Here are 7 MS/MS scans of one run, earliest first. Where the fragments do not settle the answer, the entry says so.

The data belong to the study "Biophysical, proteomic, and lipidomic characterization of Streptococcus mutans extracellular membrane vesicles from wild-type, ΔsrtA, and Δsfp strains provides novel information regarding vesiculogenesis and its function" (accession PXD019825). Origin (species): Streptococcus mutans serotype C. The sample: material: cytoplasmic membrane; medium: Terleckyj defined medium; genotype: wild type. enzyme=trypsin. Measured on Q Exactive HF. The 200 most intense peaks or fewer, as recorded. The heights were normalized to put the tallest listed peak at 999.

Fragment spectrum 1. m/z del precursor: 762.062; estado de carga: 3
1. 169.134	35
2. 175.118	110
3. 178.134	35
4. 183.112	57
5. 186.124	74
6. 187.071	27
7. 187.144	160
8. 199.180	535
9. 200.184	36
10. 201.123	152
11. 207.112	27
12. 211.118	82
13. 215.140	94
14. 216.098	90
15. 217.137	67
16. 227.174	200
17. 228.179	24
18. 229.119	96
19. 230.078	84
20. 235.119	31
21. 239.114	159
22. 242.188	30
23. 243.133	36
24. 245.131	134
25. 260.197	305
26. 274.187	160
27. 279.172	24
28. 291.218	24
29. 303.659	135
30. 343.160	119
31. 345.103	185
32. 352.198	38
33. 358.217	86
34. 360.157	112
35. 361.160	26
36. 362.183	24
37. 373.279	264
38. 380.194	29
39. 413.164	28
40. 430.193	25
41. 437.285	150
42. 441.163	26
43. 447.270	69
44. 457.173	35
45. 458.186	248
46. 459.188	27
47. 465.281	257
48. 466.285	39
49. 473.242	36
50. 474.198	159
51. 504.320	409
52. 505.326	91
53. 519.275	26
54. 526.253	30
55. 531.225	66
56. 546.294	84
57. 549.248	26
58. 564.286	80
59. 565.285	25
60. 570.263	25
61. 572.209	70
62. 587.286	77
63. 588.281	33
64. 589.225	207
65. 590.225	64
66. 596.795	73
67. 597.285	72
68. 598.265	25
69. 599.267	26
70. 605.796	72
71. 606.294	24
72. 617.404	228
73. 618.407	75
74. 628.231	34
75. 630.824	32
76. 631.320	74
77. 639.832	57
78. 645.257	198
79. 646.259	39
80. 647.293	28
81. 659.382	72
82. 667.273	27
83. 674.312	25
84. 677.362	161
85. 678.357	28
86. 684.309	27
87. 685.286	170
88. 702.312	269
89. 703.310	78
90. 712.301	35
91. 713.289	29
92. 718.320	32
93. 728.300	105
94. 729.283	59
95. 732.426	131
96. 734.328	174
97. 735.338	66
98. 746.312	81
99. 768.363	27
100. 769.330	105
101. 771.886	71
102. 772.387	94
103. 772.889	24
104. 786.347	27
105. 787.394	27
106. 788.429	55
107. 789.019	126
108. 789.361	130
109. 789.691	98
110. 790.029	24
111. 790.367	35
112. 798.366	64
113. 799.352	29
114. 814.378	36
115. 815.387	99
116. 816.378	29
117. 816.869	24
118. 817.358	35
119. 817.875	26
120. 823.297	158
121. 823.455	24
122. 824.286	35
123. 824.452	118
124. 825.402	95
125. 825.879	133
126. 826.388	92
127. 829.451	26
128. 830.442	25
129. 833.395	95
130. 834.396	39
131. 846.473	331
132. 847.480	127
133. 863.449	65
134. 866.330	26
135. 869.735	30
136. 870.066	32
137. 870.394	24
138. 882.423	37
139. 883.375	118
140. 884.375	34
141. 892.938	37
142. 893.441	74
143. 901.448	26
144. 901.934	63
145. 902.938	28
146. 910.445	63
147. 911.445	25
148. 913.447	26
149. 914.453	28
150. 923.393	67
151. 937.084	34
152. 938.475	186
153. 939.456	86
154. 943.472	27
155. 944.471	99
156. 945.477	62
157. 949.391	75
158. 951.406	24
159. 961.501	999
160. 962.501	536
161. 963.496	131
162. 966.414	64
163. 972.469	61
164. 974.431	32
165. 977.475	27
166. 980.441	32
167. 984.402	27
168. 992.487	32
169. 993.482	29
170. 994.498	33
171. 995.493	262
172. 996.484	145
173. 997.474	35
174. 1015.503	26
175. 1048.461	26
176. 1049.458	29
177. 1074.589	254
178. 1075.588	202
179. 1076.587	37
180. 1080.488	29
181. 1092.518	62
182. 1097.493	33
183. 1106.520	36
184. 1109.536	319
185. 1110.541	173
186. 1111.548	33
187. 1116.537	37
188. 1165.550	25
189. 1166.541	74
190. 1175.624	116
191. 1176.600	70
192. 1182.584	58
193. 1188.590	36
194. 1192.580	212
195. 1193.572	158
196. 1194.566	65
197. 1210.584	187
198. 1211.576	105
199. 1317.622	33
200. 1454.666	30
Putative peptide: no peptide assigned

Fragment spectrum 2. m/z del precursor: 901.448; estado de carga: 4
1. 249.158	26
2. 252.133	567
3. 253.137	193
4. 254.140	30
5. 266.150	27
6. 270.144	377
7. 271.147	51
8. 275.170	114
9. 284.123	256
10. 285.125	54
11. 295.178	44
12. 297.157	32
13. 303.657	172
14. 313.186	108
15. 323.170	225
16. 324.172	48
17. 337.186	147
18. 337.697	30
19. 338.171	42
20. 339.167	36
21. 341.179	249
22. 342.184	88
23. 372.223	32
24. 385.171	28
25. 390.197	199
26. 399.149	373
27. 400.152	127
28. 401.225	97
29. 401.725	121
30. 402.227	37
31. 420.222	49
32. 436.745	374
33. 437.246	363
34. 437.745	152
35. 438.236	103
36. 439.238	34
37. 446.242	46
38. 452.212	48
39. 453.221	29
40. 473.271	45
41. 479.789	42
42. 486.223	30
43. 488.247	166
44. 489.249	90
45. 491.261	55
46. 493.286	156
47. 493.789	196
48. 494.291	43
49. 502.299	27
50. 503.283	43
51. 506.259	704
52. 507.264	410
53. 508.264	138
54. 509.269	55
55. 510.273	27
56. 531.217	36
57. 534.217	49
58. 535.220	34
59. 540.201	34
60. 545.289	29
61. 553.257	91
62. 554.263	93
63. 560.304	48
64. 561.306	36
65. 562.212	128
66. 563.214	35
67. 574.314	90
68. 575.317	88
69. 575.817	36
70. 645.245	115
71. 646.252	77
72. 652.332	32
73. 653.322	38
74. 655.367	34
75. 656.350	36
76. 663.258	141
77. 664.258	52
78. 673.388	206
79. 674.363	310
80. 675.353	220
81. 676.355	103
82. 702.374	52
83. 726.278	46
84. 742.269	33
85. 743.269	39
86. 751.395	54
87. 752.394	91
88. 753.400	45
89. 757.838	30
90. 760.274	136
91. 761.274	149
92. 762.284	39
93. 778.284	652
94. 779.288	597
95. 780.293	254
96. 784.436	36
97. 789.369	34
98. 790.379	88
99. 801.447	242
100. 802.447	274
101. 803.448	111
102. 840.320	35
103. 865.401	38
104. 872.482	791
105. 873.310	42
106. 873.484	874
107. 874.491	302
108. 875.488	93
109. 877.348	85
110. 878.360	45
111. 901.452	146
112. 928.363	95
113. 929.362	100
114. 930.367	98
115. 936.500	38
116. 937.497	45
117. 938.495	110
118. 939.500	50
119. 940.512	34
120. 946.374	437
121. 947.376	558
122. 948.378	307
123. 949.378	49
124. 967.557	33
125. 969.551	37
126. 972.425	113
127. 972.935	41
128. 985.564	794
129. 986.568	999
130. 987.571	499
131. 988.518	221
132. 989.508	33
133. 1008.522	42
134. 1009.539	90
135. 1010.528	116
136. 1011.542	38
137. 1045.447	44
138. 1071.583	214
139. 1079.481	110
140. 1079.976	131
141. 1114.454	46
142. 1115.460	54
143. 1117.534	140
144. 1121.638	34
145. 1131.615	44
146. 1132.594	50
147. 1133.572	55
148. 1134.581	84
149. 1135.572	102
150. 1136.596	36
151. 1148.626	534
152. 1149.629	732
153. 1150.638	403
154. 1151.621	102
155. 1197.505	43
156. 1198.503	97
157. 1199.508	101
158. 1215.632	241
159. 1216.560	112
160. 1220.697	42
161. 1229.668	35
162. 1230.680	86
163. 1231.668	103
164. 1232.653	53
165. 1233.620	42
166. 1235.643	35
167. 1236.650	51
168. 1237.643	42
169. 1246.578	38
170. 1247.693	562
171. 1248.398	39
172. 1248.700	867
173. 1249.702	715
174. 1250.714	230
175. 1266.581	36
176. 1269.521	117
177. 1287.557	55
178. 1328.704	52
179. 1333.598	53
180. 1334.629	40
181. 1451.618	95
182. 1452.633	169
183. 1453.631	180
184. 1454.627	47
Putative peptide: none found
Some peaks fit a peptide that may have been co-isolated: HGESEWNKANLFTGWADVDLSEEGTQQAIDAGK [z=4] - 275.170 (y3), 390.197 (y4), 503.283 (y5), 540.201 (b5), 702.374 (y7), 1266.581 (b11)

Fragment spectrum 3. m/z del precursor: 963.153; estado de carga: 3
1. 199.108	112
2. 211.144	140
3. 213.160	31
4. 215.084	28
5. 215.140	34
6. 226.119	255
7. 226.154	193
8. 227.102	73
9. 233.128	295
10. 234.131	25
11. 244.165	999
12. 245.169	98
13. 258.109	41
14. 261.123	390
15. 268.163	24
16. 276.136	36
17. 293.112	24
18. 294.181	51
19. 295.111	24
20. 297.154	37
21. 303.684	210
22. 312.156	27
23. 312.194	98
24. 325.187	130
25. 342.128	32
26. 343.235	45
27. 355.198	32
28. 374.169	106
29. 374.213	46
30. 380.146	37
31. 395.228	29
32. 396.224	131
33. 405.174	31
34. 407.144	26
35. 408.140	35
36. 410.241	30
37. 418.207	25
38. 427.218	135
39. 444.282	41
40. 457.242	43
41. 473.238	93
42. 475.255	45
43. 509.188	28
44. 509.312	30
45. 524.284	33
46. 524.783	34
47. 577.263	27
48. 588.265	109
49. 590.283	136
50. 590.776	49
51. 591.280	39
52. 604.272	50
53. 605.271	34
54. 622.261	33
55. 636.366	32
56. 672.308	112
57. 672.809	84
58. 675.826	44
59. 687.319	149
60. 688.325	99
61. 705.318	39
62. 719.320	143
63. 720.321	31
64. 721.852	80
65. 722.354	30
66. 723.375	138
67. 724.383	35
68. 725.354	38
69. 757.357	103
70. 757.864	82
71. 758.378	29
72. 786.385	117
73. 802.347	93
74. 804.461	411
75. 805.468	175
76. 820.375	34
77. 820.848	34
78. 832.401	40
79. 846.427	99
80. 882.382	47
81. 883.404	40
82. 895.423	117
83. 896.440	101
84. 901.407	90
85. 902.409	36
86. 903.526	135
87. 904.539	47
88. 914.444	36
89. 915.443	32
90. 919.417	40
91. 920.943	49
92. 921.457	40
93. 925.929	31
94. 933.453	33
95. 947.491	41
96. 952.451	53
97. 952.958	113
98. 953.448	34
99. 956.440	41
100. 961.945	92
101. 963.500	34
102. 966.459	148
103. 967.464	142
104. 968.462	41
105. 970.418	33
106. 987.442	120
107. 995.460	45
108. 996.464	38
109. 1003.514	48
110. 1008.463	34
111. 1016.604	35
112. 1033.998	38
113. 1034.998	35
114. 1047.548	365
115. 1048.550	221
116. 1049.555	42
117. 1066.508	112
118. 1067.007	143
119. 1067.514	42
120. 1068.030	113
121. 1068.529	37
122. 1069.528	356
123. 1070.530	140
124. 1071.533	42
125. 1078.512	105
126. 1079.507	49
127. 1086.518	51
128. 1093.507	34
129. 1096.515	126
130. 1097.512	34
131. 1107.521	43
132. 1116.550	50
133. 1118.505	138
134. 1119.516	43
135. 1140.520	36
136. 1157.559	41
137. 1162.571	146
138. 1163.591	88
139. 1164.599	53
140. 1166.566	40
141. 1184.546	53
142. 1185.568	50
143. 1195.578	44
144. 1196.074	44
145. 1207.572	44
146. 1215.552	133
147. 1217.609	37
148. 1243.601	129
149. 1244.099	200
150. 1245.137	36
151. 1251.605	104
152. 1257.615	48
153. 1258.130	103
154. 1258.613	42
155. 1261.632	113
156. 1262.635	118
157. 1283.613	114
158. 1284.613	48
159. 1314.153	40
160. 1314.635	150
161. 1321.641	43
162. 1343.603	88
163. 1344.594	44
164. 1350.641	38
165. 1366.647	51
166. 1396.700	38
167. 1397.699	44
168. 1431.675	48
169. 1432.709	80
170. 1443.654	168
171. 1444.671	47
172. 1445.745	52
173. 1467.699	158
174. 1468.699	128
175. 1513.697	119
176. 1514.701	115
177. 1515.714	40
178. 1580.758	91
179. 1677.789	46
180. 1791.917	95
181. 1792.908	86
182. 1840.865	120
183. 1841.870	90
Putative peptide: no confident match

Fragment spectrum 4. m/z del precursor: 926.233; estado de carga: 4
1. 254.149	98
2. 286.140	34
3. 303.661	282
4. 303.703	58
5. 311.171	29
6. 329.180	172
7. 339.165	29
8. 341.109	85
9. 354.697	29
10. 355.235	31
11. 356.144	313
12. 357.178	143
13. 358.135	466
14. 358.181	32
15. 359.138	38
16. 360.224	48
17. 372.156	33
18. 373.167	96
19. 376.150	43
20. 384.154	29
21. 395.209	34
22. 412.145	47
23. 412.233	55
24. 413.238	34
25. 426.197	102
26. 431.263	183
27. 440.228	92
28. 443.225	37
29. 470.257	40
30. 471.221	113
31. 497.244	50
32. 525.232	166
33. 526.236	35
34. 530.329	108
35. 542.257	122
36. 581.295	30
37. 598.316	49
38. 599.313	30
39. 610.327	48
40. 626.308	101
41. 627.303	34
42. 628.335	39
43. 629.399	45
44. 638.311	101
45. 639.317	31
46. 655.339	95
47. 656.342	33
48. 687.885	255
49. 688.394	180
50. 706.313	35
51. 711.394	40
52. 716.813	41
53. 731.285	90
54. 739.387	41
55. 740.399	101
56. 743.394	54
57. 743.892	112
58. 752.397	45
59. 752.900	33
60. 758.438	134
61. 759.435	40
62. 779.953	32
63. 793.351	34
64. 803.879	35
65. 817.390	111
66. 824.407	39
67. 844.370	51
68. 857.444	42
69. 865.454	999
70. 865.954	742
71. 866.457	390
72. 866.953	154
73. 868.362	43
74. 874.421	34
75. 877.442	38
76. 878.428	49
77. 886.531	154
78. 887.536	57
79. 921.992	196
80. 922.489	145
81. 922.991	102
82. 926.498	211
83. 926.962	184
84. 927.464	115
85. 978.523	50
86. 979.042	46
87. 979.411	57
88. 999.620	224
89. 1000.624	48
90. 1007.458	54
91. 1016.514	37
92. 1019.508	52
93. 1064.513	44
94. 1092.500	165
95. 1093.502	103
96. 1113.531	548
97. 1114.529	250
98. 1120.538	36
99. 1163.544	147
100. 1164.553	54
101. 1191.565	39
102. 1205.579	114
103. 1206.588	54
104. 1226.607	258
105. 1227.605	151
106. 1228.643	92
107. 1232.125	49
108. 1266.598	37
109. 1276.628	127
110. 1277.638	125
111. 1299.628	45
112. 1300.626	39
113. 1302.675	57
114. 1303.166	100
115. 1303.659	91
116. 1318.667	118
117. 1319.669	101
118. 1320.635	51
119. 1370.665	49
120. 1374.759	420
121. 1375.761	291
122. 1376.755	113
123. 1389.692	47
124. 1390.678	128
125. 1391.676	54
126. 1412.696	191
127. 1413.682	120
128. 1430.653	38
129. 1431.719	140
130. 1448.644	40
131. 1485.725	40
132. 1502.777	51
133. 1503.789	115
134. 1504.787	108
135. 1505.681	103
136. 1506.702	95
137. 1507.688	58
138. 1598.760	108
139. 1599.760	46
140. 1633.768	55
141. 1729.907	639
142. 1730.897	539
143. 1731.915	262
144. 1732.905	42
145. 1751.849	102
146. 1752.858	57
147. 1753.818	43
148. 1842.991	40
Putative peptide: unidentified

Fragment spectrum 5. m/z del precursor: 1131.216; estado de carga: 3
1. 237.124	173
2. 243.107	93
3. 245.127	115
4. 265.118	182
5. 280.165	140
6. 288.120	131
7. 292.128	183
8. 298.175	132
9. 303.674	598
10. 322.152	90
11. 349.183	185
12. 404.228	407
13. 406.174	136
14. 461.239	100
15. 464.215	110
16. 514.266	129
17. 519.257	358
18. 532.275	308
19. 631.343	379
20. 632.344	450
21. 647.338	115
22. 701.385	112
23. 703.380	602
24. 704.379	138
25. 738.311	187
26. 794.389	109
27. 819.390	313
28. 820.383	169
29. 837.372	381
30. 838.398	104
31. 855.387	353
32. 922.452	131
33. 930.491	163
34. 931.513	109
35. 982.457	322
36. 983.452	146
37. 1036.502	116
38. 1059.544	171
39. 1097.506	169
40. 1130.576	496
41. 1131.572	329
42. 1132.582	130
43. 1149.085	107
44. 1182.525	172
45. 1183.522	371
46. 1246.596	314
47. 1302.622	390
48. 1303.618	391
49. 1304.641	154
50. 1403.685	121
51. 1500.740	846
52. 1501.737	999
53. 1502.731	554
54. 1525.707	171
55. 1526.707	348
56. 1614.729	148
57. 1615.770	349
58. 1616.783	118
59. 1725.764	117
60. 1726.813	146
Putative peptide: unknown

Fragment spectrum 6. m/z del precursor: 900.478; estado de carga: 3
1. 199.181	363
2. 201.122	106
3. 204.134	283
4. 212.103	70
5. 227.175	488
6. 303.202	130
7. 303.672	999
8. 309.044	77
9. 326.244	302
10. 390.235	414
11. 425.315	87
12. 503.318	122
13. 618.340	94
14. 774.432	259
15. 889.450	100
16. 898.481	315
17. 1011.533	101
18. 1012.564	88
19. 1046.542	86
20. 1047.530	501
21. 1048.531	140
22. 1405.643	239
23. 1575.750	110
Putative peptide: none found

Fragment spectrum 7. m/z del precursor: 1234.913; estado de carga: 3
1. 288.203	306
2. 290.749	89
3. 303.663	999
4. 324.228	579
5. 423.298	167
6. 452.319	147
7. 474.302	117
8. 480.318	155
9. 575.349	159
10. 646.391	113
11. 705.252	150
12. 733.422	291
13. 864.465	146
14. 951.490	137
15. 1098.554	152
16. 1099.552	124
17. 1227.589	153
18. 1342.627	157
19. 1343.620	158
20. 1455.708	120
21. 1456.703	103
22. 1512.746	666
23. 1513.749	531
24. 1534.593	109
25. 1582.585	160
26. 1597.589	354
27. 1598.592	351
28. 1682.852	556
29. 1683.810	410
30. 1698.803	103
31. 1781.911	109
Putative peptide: no confident match